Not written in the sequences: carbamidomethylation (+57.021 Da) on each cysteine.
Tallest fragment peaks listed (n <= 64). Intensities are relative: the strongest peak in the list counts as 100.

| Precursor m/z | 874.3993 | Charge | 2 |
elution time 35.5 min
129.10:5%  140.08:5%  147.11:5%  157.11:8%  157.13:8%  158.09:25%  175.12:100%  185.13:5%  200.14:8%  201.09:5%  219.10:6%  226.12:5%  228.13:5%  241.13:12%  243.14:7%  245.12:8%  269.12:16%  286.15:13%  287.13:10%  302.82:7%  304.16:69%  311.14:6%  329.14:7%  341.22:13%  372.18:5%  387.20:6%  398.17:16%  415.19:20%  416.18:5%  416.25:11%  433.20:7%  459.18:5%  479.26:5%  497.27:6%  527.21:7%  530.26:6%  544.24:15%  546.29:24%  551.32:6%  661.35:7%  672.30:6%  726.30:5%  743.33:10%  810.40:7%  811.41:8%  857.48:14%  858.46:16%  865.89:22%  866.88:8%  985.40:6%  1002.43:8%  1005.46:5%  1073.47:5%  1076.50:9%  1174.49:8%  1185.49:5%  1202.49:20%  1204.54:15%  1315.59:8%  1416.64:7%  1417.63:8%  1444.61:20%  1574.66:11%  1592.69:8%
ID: REEEQAMQAEIEER
Assignment confidence: 0.99
Modified residues: none | Formula: C69H114N22O29S | Theoretical neutral mass: 1746.7843 Da | Precursor mass error: -0.1 ppm | Intensity explained: 71% | Backbone bonds with an ion: 11 of 13 | Protein: DNA-binding protein (hns, B4EXS1) | Residues: 41-54 | Measured neutral mass: 1746.784 Da | Stretches of unproven order: R1-E2, M7-Q8
Peak identities:
129.10:5% [?]  140.08:5% [?]  147.11:5% [?]  157.11:8% [y1-H2O]  157.13:8% [?]  158.09:25% [y1-NH3]  175.12:100% [y1]  185.13:5% [?]  200.14:8% [?]  201.09:5% [internal-AE]  219.10:6% [?]  226.12:5% [?]  228.13:5% [?]  241.13:12% [?]  243.14:7% [internal-EI]  245.12:8% [?]  269.12:16% [b2-NH3]  286.15:13% [b2]  287.13:10% [y2-NH3]  302.82:7% [?]  304.16:69% [y2]  311.14:6% [?]  329.14:7% [internal-EQA]  341.22:13% [?]  372.18:5% [internal-EIE]  387.20:6% [a3]  398.17:16% [b3-NH3]  415.19:20% [b3]  416.18:5% [y3-NH3]  416.25:11% [?]  433.20:7% [y3]  459.18:5% [?]  479.26:5% [?]  497.27:6% [?]  527.21:7% [b4-NH3]  530.26:6% [?]  544.24:15% [b4]  546.29:24% [y4]  551.32:6% [?]  661.35:7% [?]  672.30:6% [b5]  726.30:5% [b6-NH3]  743.33:10% [b6]  810.40:7% [?]  811.41:8% [?]  857.48:14% [?]  858.46:16% [?]  865.89:22% [precursor-NH3(2+)]  866.88:8% [?]  985.40:6% [b8-NH3]  1002.43:8% [b8]  1005.46:5% [y8]  1073.47:5% [b9]  1076.50:9% [y9]  1174.49:8% [?]  1185.49:5% [b10-NH3]  1202.49:20% [b10]  1204.54:15% [y10]  1315.59:8% [b11]  1416.64:7% [a12]  1417.63:8% [?]  1444.61:20% [b12]  1574.66:11% [y13-NH3]  1592.69:8% [?]

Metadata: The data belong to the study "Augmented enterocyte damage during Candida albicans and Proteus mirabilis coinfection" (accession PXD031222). The study covers Candida albicans and Proteus mirabilis HI4320. Recorded for this sample: strain: HI4320; medium: KBM cell culture medium; treatment: none (unconditioned medium); time: 5 h. The proteins underwent trypsin digestion. Measured on Q Exactive HF.